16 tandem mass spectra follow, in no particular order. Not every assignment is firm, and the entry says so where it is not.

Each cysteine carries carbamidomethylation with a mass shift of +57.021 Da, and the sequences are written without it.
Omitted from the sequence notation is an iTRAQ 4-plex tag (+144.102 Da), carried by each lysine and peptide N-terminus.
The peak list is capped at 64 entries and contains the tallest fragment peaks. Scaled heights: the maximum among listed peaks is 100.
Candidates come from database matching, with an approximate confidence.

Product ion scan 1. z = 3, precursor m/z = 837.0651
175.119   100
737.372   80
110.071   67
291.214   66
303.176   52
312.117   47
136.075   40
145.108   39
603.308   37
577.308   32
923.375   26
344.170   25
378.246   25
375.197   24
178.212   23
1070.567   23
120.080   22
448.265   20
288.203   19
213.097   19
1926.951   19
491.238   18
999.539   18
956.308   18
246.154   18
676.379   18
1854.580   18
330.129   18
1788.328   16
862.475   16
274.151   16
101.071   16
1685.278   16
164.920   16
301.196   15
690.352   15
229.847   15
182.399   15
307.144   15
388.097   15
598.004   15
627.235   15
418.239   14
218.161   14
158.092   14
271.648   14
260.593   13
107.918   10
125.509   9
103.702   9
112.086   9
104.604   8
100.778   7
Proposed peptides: no peptide assigned

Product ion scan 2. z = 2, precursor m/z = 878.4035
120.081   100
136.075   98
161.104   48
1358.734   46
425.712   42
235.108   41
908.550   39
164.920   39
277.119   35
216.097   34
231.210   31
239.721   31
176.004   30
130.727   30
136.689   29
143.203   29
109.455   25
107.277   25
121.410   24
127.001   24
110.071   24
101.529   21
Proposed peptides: unassigned

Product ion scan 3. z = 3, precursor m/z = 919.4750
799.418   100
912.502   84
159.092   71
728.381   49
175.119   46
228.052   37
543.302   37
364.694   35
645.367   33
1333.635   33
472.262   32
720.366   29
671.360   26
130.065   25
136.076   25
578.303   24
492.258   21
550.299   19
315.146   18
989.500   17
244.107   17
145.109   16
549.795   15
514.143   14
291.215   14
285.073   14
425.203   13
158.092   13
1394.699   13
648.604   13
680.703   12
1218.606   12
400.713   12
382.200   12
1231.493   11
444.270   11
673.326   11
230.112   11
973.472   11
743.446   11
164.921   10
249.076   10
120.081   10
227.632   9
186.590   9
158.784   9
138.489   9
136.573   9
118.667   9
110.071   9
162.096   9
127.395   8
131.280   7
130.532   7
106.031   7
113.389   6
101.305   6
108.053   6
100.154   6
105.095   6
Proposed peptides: unknown

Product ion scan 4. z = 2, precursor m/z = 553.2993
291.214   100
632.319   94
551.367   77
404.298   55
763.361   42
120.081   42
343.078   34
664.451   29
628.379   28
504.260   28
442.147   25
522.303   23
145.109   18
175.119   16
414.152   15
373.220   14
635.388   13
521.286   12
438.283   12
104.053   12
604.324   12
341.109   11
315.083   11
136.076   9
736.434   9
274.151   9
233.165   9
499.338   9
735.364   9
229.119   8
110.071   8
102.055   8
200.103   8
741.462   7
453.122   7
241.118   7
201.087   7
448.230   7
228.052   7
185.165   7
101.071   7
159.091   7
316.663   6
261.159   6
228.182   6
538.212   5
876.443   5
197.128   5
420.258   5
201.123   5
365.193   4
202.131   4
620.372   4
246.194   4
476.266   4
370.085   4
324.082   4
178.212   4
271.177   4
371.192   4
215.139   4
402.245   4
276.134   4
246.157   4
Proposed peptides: none found

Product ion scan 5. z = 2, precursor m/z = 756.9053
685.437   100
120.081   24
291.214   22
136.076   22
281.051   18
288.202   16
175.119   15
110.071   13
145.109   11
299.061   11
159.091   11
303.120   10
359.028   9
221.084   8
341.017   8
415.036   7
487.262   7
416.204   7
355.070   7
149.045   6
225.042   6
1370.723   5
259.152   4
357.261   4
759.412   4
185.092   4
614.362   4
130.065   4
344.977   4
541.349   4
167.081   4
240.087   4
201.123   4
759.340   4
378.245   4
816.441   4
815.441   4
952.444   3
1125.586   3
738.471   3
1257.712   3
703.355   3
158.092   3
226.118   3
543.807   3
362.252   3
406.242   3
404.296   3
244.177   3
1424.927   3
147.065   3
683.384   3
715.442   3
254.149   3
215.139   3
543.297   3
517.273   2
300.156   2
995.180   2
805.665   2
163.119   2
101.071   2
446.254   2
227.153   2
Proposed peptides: unassigned

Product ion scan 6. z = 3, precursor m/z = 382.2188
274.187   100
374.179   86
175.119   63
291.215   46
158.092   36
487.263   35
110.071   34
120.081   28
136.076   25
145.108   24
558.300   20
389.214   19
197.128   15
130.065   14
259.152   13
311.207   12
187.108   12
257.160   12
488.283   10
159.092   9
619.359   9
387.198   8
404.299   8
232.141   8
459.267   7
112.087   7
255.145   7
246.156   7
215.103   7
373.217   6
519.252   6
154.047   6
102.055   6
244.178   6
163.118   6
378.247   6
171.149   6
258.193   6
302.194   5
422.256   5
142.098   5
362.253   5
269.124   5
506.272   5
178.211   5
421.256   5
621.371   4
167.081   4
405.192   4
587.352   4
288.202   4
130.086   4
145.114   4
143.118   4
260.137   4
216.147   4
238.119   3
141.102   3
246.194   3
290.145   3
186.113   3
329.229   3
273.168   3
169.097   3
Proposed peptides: {"NDLAVVDVR": "99%"}
Fragment annotation:
274.187   100 [y2]
374.179   86 [b2]
175.119   63 [y1]
291.215   46 [n/a]
158.092   36 [y1-NH3]
487.263   35 [b3]
110.071   34 [n/a]
120.081   28 [n/a]
136.076   25 [n/a]
145.108   24 [cleaved tag]
558.300   20 [b4]
389.214   19 [y3]
197.128   15 [n/a]
130.065   14 [n/a]
259.152   13 [b1]
311.207   12 [n/a]
187.108   12 [internal VD-CO]
257.160   12 [y2-NH3]
488.283   10 [y4]
159.092   9 [n/a]
619.359   9 [n/a]
387.198   8 [n/a]
404.299   8 [n/a]
232.141   8 [n/a]
459.267   7 [a3]
112.087   7 [immonium R-NH3]
255.145   7 [n/a]
246.156   7 [n/a]
215.103   7 [internal VD]
373.217   6 [n/a]
519.252   6 [n/a]
154.047   6 [n/a]
102.055   6 [n/a]
244.178   6 [n/a]
163.118   6 [n/a]
378.247   6 [n/a]
171.149   6 [n/a]
258.193   6 [n/a]
302.194   5 [n/a]
422.256   5 [n/a]
142.098   5 [n/a]
362.253   5 [n/a]
269.124   5 [n/a]
506.272   5 [n/a]
178.211   5 [n/a]
421.256   5 [n/a]
621.371   4 [n/a]
167.081   4 [n/a]
405.192   4 [n/a]
587.352   4 [y5]
288.202   4 [n/a]
130.086   4 [n/a]
145.114   4 [n/a]
143.118   4 [n/a]
260.137   4 [n/a]
216.147   4 [n/a]
238.119   3 [n/a]
141.102   3 [n/a]
246.194   3 [n/a]
290.145   3 [n/a]
186.113   3 [n/a]
329.229   3 [n/a]
273.168   3 [n/a]
169.097   3 [n/a]

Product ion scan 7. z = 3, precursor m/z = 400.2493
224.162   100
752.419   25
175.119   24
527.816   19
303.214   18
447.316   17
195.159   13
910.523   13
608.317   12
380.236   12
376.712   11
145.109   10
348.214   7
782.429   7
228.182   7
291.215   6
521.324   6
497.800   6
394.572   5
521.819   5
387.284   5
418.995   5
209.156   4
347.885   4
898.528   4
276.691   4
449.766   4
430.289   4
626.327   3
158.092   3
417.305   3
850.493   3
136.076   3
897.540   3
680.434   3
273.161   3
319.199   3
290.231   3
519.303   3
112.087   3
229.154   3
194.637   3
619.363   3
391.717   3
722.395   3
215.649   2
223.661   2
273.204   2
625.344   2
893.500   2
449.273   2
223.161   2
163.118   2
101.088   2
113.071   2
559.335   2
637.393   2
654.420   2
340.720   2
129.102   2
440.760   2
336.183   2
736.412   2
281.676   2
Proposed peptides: no confident match

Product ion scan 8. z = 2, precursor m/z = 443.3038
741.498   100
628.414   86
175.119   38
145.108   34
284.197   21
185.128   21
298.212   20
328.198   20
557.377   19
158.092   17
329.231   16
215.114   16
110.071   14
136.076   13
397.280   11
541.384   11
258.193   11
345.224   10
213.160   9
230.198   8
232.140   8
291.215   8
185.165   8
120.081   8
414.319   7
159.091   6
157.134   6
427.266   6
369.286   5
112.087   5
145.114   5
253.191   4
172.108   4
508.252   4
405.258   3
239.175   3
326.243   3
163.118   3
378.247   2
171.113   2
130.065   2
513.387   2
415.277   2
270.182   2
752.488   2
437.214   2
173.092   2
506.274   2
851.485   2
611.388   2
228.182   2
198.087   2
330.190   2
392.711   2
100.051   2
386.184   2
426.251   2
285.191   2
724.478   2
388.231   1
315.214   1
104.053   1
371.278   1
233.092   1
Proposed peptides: {"IAIVLGR": "55%"}
Fragment annotation:
741.498   100 [n/a]
628.414   86 [y6]
175.119   38 [y1]
145.108   34 [cleaved tag]
284.197   21 [internal AIV]
185.128   21 [internal AI]
298.212   20 [n/a]
328.198   20 [y3-NH3]
557.377   19 [y5]
158.092   17 [y1-NH3]
329.231   16 [b2]
215.114   16 [y2-NH3]
110.071   14 [n/a]
136.076   13 [n/a]
397.280   11 [internal AIVL]
541.384   11 [b4]
258.193   11 [b1]
345.224   10 [y3]
213.160   9 [internal IV]
230.198   8 [a1]
232.140   8 [y2]
291.215   8 [n/a]
185.165   8 [internal IV-CO]
120.081   8 [n/a]
414.319   7 [a3]
159.091   6 [n/a]
157.134   6 [internal AI-CO]
427.266   6 [y4-NH3]
369.286   5 [n/a]
112.087   5 [immonium R-NH3]
145.114   5 [n/a]
253.191   4 [n/a]
172.108   4 [n/a]
508.252   4 [n/a]
405.258   3 [n/a]
239.175   3 [n/a]
326.243   3 [internal IVL]
163.118   3 [n/a]
378.247   2 [n/a]
171.113   2 [internal LG]
130.065   2 [n/a]
513.387   2 [a4]
415.277   2 [n/a]
270.182   2 [internal VLG]
752.488   2 [n/a]
437.214   2 [n/a]
173.092   2 [n/a]
506.274   2 [n/a]
851.485   2 [n/a]
611.388   2 [y6-NH3]
228.182   2 [n/a]
198.087   2 [n/a]
330.190   2 [n/a]
392.711   2 [n/a]
100.051   2 [n/a]
386.184   2 [n/a]
426.251   2 [n/a]
285.191   2 [n/a]
724.478   2 [n/a]
388.231   1 [n/a]
315.214   1 [n/a]
104.053   1 [n/a]
371.278   1 [n/a]
233.092   1 [n/a]

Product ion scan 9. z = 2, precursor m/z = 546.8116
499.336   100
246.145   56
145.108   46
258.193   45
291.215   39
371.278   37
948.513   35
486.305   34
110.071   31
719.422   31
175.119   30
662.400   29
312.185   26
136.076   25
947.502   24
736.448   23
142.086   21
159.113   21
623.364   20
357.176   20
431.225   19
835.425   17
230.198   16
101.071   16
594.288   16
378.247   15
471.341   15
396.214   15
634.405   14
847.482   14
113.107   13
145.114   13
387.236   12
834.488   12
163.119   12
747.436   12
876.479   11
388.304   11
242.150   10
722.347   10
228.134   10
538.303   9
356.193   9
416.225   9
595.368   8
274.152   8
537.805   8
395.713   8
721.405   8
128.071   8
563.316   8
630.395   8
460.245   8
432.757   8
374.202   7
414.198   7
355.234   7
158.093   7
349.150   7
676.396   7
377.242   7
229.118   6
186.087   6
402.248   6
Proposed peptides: no reliable match

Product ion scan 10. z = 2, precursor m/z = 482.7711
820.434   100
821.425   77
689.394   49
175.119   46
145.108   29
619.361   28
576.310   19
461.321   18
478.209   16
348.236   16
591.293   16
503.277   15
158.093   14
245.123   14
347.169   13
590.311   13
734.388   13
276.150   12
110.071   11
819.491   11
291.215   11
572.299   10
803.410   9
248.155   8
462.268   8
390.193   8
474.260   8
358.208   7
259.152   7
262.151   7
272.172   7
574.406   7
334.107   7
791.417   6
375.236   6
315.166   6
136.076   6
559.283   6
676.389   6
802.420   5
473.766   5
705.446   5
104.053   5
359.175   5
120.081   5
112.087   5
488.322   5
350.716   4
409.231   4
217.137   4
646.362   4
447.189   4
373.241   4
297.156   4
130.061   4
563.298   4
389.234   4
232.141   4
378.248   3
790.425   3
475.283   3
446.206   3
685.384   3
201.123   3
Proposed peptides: {"MNSLLSR": "80%", "MNTVLSR": "5%"}
Different peptides fit this precursor.
Fragment annotation (top candidate):
820.434   100 [n/a]
821.425   77 [n/a]
689.394   49 [y6]
175.119   46 [y1]
145.108   29 [cleaved tag]
619.361   28 [n/a]
576.310   19 [n/a]
461.321   18 [n/a]
478.209   16 [n/a]
348.236   16 [n/a]
591.293   16 [n/a]
503.277   15 [n/a]
158.093   14 [y1-NH3]
245.123   14 [y2-NH3]
347.169   13 [n/a]
590.311   13 [b4]
734.388   13 [n/a]
276.150   12 [b1]
110.071   11 [n/a]
819.491   11 [n/a]
291.215   11 [n/a]
572.299   10 [b4-H2O]
803.410   9 [n/a]
248.155   8 [a1]
462.268   8 [n/a]
390.193   8 [b2]
474.260   8 [parent-NH3++]
358.208   7 [y3-NH3]
259.152   7 [n/a]
262.151   7 [y2]
272.172   7 [n/a]
574.406   7 [n/a]
334.107   7 [n/a]
791.417   6 [n/a]
375.236   6 [y3]
315.166   6 [internal NSL]
136.076   6 [n/a]
559.283   6 [n/a]
676.389   6 [n/a]
802.420   5 [n/a]
473.766   5 [parent-H2O++]
705.446   5 [n/a]
104.053   5 [immonium M]
359.175   5 [n/a]
120.081   5 [n/a]
112.087   5 [immonium R-NH3]
488.322   5 [y4]
350.716   4 [n/a]
409.231   4 [n/a]
217.137   4 [n/a]
646.362   4 [n/a]
447.189   4 [n/a]
373.241   4 [n/a]
297.156   4 [internal NSL-H2O]
130.061   4 [n/a]
563.298   4 [n/a]
389.234   4 [n/a]
232.141   4 [n/a]
378.248   3 [n/a]
790.425   3 [b6]
475.283   3 [n/a]
446.206   3 [n/a]
685.384   3 [b5-H2O]
201.123   3 [n/a]

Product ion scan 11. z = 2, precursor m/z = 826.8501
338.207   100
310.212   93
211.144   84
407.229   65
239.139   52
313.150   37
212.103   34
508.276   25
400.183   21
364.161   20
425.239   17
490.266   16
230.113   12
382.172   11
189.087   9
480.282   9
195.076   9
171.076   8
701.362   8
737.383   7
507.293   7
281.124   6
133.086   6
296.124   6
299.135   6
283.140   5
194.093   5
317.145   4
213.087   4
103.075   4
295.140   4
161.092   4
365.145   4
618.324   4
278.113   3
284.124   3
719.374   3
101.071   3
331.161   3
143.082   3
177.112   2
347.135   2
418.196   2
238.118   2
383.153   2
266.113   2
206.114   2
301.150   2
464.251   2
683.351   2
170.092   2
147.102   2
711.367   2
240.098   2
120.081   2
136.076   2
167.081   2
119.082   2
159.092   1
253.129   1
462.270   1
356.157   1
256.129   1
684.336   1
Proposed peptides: no reliable match

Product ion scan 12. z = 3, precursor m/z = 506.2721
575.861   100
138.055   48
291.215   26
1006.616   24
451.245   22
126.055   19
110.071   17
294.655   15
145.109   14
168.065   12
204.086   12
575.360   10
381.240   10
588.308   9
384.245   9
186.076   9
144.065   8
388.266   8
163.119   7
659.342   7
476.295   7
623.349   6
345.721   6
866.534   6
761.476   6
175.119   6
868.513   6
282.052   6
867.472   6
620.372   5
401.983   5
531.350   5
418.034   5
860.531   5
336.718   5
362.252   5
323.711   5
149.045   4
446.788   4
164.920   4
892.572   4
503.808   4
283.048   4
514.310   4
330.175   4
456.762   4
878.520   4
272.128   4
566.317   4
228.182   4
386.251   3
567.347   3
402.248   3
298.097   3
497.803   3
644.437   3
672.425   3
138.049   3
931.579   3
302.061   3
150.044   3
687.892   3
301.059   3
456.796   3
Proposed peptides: {"M[Oxidation]AAPGAGDPLNAK": "45%"}
Fragment annotation:
575.861   100 [n/a]
138.055   48 [n/a]
291.215   26 [y1]
1006.616   24 [n/a]
451.245   22 [n/a]
126.055   19 [n/a]
110.071   17 [n/a]
294.655   15 [n/a]
145.109   14 [cleaved tag]
168.065   12 [n/a]
204.086   12 [n/a]
575.360   10 [n/a]
381.240   10 [n/a]
588.308   9 [n/a]
384.245   9 [n/a]
186.076   9 [n/a]
144.065   8 [n/a]
388.266   8 [n/a]
163.119   7 [n/a]
659.342   7 [b6]
476.295   7 [y3]
623.349   6 [n/a]
345.721   6 [n/a]
866.534   6 [n/a]
761.476   6 [n/a]
175.119   6 [n/a]
868.513   6 [n/a]
282.052   6 [n/a]
867.472   6 [n/a]
620.372   5 [n/a]
401.983   5 [n/a]
531.350   5 [n/a]
418.034   5 [n/a]
860.531   5 [n/a]
336.718   5 [n/a]
362.252   5 [y2]
323.711   5 [n/a]
149.045   4 [n/a]
446.788   4 [n/a]
164.920   4 [n/a]
892.572   4 [n/a]
503.808   4 [n/a]
283.048   4 [n/a]
514.310   4 [n/a]
330.175   4 [n/a]
456.762   4 [n/a]
878.520   4 [n/a]
272.128   4 [n/a]
566.317   4 [n/a]
228.182   4 [n/a]
386.251   3 [n/a]
567.347   3 [n/a]
402.248   3 [n/a]
298.097   3 [n/a]
497.803   3 [n/a]
644.437   3 [n/a]
672.425   3 [n/a]
138.049   3 [n/a]
931.579   3 [n/a]
302.061   3 [n/a]
150.044   3 [n/a]
687.892   3 [n/a]
301.059   3 [n/a]
456.796   3 [n/a]

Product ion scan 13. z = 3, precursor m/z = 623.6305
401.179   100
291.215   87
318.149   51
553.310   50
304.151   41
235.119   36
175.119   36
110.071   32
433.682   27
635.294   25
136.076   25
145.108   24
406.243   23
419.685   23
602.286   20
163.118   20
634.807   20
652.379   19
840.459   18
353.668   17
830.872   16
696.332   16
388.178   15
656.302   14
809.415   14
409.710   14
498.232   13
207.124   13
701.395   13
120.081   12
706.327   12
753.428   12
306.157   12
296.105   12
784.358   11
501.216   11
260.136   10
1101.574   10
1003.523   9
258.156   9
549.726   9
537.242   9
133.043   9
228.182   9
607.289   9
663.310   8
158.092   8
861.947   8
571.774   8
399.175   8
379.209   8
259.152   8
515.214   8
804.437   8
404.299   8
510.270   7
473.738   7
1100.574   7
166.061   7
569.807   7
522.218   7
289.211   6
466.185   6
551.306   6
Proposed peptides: not identified

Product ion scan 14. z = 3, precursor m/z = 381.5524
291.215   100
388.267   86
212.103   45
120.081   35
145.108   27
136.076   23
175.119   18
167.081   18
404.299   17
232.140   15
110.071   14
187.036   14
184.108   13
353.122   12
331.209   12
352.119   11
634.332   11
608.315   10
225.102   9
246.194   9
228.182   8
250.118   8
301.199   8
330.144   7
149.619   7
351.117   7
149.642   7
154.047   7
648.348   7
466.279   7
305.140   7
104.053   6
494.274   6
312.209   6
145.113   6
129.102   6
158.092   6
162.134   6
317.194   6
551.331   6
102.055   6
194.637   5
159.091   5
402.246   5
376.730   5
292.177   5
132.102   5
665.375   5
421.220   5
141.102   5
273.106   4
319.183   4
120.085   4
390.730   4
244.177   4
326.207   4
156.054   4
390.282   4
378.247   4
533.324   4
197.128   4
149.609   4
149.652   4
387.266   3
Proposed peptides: no reliable match

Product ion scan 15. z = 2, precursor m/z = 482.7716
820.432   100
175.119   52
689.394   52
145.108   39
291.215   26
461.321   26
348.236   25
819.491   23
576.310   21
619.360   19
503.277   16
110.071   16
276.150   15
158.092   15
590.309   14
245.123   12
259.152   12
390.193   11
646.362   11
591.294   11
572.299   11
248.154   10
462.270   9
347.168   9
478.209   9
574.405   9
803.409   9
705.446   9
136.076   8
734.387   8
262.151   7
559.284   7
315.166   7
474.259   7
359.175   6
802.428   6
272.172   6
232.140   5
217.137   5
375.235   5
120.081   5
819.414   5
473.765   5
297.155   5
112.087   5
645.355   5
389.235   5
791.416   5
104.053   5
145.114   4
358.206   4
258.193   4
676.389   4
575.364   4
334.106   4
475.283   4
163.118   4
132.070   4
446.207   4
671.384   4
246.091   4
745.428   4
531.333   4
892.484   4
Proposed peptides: {"MNSLLSR": "25%", "MNTVLSR": "25%"}
Different peptides fit this precursor.
Fragment annotation (top candidate):
820.432   100 [n/a]
175.119   52 [y1]
689.394   52 [y6]
145.108   39 [cleaved tag]
291.215   26 [n/a]
461.321   26 [n/a]
348.236   25 [n/a]
819.491   23 [n/a]
576.310   21 [n/a]
619.360   19 [n/a]
503.277   16 [n/a]
110.071   16 [n/a]
276.150   15 [b1]
158.092   15 [y1-NH3]
590.309   14 [b4]
245.123   12 [y2-NH3]
259.152   12 [n/a]
390.193   11 [b2]
646.362   11 [n/a]
591.294   11 [n/a]
572.299   11 [b4-H2O]
248.154   10 [a1]
462.270   9 [n/a]
347.168   9 [n/a]
478.209   9 [n/a]
574.405   9 [n/a]
803.409   9 [n/a]
705.446   9 [n/a]
136.076   8 [n/a]
734.387   8 [n/a]
262.151   7 [y2]
559.284   7 [n/a]
315.166   7 [internal NSL]
474.259   7 [parent-NH3++]
359.175   6 [n/a]
802.428   6 [n/a]
272.172   6 [n/a]
232.140   5 [n/a]
217.137   5 [n/a]
375.235   5 [y3]
120.081   5 [n/a]
819.414   5 [n/a]
473.765   5 [parent-H2O++]
297.155   5 [internal NSL-H2O]
112.087   5 [immonium R-NH3]
645.355   5 [n/a]
389.235   5 [n/a]
791.416   5 [n/a]
104.053   5 [immonium M]
145.114   4 [n/a]
358.206   4 [y3-NH3]
258.193   4 [n/a]
676.389   4 [n/a]
575.364   4 [n/a]
334.106   4 [n/a]
475.283   4 [n/a]
163.118   4 [n/a]
132.070   4 [n/a]
446.207   4 [n/a]
671.384   4 [y6-H2O]
246.091   4 [n/a]
745.428   4 [n/a]
531.333   4 [n/a]
892.484   4 [n/a]

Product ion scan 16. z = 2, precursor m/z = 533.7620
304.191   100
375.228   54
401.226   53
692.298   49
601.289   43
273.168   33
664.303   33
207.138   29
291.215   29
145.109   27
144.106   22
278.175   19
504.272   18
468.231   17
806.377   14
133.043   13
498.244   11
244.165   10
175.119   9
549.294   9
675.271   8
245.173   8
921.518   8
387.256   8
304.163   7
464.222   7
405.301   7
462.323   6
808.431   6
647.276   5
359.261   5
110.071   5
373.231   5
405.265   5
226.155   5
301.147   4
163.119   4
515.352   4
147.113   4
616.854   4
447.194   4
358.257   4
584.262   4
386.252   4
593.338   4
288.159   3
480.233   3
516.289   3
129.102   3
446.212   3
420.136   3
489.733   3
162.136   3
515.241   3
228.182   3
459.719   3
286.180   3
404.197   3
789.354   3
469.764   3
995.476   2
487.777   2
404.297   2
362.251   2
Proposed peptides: unassigned

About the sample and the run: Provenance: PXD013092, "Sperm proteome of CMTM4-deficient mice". Source organism: Mus musculus. Pooled sperm proteins reduced with DTT, alkylated with iodoacetamide, trypsin digested overnight, iTRAQ labelled; analysed on a Q Exactive. The sample: material: sperm; itraq mix: Cmtm4 knockout and wild type. For digestion, trypsin was used. The instrument was Q Exactive.